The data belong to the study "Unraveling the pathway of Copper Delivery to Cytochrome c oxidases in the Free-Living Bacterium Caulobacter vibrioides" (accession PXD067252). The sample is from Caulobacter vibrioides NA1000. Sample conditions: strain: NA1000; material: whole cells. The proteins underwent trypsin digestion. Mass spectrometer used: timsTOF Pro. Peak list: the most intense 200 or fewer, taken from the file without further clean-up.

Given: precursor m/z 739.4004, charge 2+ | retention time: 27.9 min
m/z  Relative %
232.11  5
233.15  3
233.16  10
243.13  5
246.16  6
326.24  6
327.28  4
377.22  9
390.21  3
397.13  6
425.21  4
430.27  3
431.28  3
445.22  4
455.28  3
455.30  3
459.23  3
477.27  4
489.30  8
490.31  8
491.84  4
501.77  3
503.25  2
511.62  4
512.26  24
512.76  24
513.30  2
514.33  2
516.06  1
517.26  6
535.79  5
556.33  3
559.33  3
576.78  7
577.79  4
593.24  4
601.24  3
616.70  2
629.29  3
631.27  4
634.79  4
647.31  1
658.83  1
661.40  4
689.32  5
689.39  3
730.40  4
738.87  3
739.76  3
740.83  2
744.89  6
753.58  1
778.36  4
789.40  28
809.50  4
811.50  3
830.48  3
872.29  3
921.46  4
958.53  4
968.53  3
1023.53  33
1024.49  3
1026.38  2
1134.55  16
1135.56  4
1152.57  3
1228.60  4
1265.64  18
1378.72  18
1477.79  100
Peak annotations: 246.16 = y2 +AR; 430.27 = y4 +LA; 789.40 = y7 +C(cam)AQ; 1023.53 = y9 +PH; 512.26 = y9^2; 1152.57 = y10 +E; 576.78 = y10^2; 1265.64 = y11 +I; 1378.72 = y12 +L; 326.24 = b3 +VLI; 455.28 = b4 +E; 689.39 = b6 +PH; 1134.55 = y10-H2O; 661.40 = a6; 730.40 = precursor-H2O^2; 1477.79 = precursor; 512.76 = y9^2 M+1; 1135.56 = y10-H2O M+1
Best hit: VLIEPHC(cam)AQLAAR
Conf.: 0.99
Mods: carbamidomethylation on C7
Chemical formula: C64H108N20O18S
Monoisotopic mass: 1476.7871 Da
Organism: Caulobacter vibrioides